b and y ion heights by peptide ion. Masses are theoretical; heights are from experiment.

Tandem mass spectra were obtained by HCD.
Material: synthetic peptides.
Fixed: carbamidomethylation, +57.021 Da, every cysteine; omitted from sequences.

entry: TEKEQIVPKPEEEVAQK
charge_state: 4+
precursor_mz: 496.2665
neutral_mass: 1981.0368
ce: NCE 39
mzs: [147.113, 231.098, 275.171, 308.650, 346.208, 359.193, 365.193, 385.540, 445.277, 465.232, 488.235, 529.280, 574.320, 577.806, 584.656, 616.294, 640.348, 703.362, 729.378, 828.446, 832.405, 929.457, 1057.552, 1154.605]
intensities: [43, 22, 24, 7, 53, 9, 4, 2, 26, 47, 20, 17, 13, 13, 2, 44, 2, 15, 24, 4, 10, 100, 4, 7]
ann: ["y1", "b2", "y2", "b5^2", "y3", "b3", "b6^2", "y10^3", "y4", "y8^2", "b4", "y9^2", "y5", "y10^2", "y15^3", "b5", "b11^2", "y6", "b6", "b7", "y7", "y8", "y9", "y10"]

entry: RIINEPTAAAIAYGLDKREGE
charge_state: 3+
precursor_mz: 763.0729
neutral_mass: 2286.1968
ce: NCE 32
mzs: [309.664, 313.685, 362.211, 412.735, 423.719, 448.253, 452.230, 483.772, 490.226, 519.291, 533.762, 569.280, 575.833, 611.351, 618.321, 625.822, 626.362, 733.348, 824.462, 846.432, 895.500, 903.453, 966.537, 1037.574, 1066.516, 1137.553, 1150.658, 1221.695, 1250.638, 1321.675, 1392.712]
intensities: [8, 5, 6, 14, 6, 30, 30, 62, 12, 39, 36, 30, 9, 6, 68, 15, 41, 14, 20, 14, 27, 74, 36, 100, 80, 80, 11, 17, 21, 9, 6]
ann: ["y5^2", "b5^2", "b6^2", "b7^2", "y7^2", "b8^2", "y8^2", "b9^2", "y4", "b10^2", "y9^2", "y10^2", "b11^2", "b12^2", "y5", "y11^2", "b5", "y6", "b7", "y7", "b8", "y8", "b9", "b10", "y9", "y10", "b11", "b12", "y11", "y12", "y13"]

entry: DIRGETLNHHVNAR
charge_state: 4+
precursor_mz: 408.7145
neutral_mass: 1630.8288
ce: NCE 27
mzs: [175.119, 193.113, 221.624, 229.118, 230.137, 245.133, 246.156, 283.148, 286.145, 298.667, 320.842, 336.669, 354.525, 360.199, 367.196, 385.219, 391.863, 393.211, 424.218, 442.241, 459.267, 462.901, 468.580, 480.760, 506.275, 518.762, 531.284, 571.283, 587.292, 595.805, 596.326, 624.316, 672.331, 733.385, 785.415, 847.428, 899.458, 1036.517]
intensities: [6, 3, 3, 5, 4, 1, 7, 5, 5, 30, 9, 5, 17, 33, 56, 6, 2, 2, 100, 9, 46, 29, 85, 47, 19, 4, 38, 44, 6, 1, 65, 4, 50, 6, 5, 3, 4, 4]
ann: ["y1", "b3^2", "b4^2", "b2", "y4^2", "y6^3", "y2", "y7^3", "b5^2", "y5^2", "y8^3", "b6^2", "y9^3", "y3", "y6^2", "b3", "b10^3", "b7^2", "y7^2", "b4", "y4", "b12^3", "y12^3", "y8^2", "y13^3", "b9^2", "y9^2", "b5", "b10^2", "y10^2", "y5", "y11^2", "b6", "y6", "b7", "y7", "b8", "b9"]

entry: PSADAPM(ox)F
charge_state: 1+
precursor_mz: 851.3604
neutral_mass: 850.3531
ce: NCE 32
mzs: [185.092, 256.129, 313.122, 371.156, 410.174, 442.193, 481.212, 539.246, 686.281]
intensities: [4, 2, 13, 16, 100, 17, 7, 4, 3]
ann: ["b2", "b3", "y2", "b4", "y3", "b5", "y4", "b6", "b7"]

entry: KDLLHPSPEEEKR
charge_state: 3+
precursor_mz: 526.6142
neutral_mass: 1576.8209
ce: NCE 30
mzs: [175.119, 244.129, 303.214, 304.182, 352.708, 357.213, 394.201, 396.224, 437.717, 470.297, 486.243, 509.272, 554.773, 561.299, 607.356, 611.315, 638.314, 667.857, 690.342, 702.362, 725.370, 787.394, 791.441, 874.427, 971.479]
intensities: [32, 4, 24, 9, 4, 4, 78, 47, 15, 9, 100, 4, 19, 13, 76, 22, 7, 12, 9, 3, 94, 98, 6, 15, 31]
ann: ["y1", "b2", "y2", "b5^2", "b6^2", "b3", "y6^2", "b7^2", "y7^2", "b4", "y8^2", "b9^2", "y9^2", "y4", "b5", "y10^2", "b11^2", "y11^2", "y5", "b12^2", "y12^2", "y6", "b7", "y7", "y8"]

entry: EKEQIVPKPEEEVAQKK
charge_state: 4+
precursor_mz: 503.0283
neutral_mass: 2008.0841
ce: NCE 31
mzs: [147.113, 237.655, 258.145, 275.208, 287.190, 314.669, 351.711, 364.203, 387.187, 403.266, 416.232, 428.238, 461.261, 474.303, 515.246, 529.280, 573.372, 584.656, 589.824, 593.327, 621.667, 627.354, 628.330, 641.854, 654.346, 691.388, 702.414, 718.867, 727.398, 747.930, 831.457, 960.500, 1057.552]
intensities: [8, 7, 5, 12, 18, 3, 3, 1, 3, 8, 2, 15, 2, 51, 15, 55, 18, 1, 1, 17, 3, 4, 30, 100, 3, 14, 7, 6, 6, 3, 4, 3, 47]
ann: ["y1", "y4^2", "b2", "y2", "y5^2", "b5^2", "y6^2", "b6^2", "b3", "y3", "y7^2", "y11^3", "y12^3", "y4", "b4", "y9^2", "y5", "y15^3", "b10^2", "y10^2", "b16^3", "y16^3", "b5", "y11^2", "b11^2", "y12^2", "y6", "b12^2", "b6", "y13^2", "y7", "y8", "y9"]